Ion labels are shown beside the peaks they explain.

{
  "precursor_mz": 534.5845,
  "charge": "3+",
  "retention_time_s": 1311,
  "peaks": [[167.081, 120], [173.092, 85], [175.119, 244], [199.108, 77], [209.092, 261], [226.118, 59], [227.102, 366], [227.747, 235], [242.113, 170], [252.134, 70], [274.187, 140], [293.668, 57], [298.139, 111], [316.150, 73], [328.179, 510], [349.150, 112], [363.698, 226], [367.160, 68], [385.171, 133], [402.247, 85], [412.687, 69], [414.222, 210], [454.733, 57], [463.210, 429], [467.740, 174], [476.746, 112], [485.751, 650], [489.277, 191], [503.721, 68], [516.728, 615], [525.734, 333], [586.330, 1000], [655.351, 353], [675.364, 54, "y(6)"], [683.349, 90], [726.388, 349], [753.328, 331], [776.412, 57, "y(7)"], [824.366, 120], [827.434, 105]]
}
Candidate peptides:
1. GGGGPGGEQETQELASK, 60%

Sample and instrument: Enzymatic digestion was performed using trypsin. MS/MS fragmentation: HCD.